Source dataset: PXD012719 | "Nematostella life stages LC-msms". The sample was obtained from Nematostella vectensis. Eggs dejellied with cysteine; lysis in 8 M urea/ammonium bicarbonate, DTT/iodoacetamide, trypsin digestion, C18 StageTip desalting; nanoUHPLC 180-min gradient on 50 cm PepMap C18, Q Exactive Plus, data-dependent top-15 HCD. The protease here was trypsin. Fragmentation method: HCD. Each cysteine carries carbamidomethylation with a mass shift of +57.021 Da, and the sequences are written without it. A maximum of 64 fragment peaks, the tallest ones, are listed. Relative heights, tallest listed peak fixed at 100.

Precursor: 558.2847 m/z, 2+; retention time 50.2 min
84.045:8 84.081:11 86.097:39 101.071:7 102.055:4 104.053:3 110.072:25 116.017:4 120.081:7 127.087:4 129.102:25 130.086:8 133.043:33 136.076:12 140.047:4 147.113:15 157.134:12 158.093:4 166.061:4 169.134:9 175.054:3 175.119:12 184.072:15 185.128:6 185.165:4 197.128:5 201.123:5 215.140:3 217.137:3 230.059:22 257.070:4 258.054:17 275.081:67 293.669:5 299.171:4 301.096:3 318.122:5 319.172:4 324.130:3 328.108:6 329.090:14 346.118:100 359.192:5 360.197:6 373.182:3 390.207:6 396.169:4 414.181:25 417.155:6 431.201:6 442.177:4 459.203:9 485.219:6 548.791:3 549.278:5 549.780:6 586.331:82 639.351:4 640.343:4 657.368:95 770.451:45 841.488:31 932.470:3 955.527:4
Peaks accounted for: 346.118 = b3, 657.368 = y7, 586.331 = y6, 275.081 = b2, 770.451 = y8, 86.097 = immonium L/I, 133.043 = a1, 841.488 = y9, 258.054 = b2-NH3, 329.090 = b3-NH3, 175.119 = y1, 157.134 = AI-CO internal, 169.134 = PV-CO internal, 459.203 = b4, 328.108 = b3-H2O, 549.780 = p-H2O^2 isotope, 390.207 = y4, 185.128 = AI internal, 318.122 = a3, 549.278 = p-H2O^2, 293.669 = y6^2, 197.128 = PV internal, 442.177 = b4-NH3, 299.171 = NAI internal, 158.093 = y1-NH3, 955.527 = y10, 640.343 = y7-NH3, 319.172 = y3, 639.351 = y7-H2O, 257.070 = b2-H2O, 373.182 = y4-NH3
Ranked matches:
1. CNAIAPVAGSR - 99%
PTMs: only the fixed ones; Elemental formula: C45H78N16O15S; Precursor error: -0.4 ppm; Matched intensity: 71%; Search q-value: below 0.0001; Source protein: Peroxisomal multifunctional enzyme type 2 (NEMVEDRAFT_v1g217427, A7STV7); Precursor neutral mass: 1114.555 Da; Stretches of unproven order: P6-V7, G9-S10